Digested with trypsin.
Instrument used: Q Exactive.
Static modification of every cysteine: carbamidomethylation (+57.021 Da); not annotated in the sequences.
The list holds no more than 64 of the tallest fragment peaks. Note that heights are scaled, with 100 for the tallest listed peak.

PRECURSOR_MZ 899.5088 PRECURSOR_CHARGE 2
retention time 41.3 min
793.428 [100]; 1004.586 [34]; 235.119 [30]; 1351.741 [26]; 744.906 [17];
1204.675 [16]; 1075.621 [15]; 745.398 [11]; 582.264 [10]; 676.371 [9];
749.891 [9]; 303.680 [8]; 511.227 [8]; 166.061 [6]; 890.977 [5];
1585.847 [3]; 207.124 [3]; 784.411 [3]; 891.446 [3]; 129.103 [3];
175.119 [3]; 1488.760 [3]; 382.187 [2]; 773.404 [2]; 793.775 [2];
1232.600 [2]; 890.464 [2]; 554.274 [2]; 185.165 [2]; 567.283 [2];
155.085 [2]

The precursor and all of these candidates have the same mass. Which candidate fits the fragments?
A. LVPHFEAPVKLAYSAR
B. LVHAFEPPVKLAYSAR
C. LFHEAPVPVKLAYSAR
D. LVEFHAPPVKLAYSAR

Result: A, LVPHFEAPVKLAYSAR.

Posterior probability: 0.99
Peak assignments: [(793.428, "y14²⁺"), (1004.586, "y9"), (235.119, "internal PH"), (1351.741, "y12"), (744.906, "y13²⁺"), (1204.675, "y11"), (1075.621, "y10"), (582.264, "internal PHFEA"), (676.371, "y12²⁺"), (511.227, "internal PHFE"), (890.977, "p-NH3²⁺"), (1585.847, "y14"), (207.124, "internal PH-CO"), (784.411, "y14-H2O²⁺"), (175.119, "y1"), (382.187, "internal PHF"), (185.165, "a2"), (567.283, "y5")]